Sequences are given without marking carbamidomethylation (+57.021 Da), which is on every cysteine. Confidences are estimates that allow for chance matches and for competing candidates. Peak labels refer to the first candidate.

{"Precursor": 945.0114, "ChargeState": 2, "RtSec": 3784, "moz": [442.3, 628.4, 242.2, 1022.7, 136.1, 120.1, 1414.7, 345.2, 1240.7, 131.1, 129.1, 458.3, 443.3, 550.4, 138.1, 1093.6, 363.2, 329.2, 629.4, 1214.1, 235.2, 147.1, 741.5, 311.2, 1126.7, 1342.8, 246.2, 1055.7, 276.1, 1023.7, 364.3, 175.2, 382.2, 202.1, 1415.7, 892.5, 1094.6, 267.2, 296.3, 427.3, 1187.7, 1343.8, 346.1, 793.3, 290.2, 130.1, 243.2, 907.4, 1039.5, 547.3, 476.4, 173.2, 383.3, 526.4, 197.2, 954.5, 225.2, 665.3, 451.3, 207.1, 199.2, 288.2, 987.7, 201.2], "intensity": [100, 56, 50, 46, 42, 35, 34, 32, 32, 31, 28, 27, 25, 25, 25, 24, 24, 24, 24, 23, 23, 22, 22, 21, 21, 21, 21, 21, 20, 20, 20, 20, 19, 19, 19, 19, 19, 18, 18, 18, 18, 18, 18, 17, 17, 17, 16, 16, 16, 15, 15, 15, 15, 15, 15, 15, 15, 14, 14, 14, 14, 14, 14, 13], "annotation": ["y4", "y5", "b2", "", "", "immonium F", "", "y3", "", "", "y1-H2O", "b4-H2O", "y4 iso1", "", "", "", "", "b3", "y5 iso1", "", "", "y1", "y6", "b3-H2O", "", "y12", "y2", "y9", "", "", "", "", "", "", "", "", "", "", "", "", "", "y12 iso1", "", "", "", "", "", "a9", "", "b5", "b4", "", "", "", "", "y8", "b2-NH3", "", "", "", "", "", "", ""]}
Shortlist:
1. LQSFAGTETNVIWPVVK | secure
Modifications: none
Elemental formula: C88H137N21O25
Monoisotopic mass: 1888.0094 Da
Precursor mass error: -0.6 ppm
Protein match: GTP:AMP phosphotransferase, mitochondrial (A0A913Y647)
Protein's organism: Exaiptasia diaphana
Stretches of unproven order: L1-Q2, G6-E8, N10-V11

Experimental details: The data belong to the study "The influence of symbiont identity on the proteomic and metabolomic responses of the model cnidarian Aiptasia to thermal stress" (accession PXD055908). The analysed material came from Exaiptasia diaphana. Cleaved with trypsin. Measured on Orbitrap Fusion Lumos (HCD). MS2 resolution: low (0.5 m/z tolerance).